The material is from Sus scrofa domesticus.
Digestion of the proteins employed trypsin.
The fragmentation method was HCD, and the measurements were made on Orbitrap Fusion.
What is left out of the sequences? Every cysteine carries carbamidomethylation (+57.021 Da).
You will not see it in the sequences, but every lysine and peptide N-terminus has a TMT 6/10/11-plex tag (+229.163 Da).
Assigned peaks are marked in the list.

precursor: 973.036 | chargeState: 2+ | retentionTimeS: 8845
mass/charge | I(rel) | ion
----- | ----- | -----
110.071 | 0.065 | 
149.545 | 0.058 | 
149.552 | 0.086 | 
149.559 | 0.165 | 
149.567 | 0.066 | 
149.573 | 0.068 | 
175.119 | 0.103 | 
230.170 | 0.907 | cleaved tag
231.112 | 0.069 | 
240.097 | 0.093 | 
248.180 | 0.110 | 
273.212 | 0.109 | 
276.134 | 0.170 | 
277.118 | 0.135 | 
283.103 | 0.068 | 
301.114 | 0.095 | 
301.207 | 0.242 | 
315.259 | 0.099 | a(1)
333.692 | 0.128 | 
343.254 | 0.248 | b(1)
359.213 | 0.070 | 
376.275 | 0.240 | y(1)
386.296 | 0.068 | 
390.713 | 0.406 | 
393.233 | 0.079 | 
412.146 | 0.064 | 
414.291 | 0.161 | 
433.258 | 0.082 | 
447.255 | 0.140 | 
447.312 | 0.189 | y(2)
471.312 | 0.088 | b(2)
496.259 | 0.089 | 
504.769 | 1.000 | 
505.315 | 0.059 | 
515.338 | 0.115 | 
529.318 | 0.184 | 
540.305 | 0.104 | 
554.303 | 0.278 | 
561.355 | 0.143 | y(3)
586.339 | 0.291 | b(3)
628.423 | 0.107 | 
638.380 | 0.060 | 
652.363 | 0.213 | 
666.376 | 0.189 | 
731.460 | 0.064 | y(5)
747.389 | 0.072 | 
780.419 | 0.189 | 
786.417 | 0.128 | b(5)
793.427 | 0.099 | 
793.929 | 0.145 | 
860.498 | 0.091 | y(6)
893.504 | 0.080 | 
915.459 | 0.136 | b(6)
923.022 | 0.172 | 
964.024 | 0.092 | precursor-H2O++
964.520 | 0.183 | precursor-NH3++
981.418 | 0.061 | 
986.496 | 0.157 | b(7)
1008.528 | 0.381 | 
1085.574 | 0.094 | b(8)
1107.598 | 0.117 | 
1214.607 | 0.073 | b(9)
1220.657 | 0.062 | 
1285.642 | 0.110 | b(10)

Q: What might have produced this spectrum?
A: LQDAEEAVEAVNAK
ID confidence: almost certain
Lower-ranked matches: none in contention

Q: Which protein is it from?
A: Myosin-7 (MYH7, P79293), residues 1397 to 1410 (not unique: other genes encoding it, 22).

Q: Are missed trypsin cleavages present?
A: No.

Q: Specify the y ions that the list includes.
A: y1, y2, y3, y5 and y6.

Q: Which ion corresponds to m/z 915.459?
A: The identity of the m/z 915.459 peak is b(6): the first 6 residues (LQDAEE), charge 1+.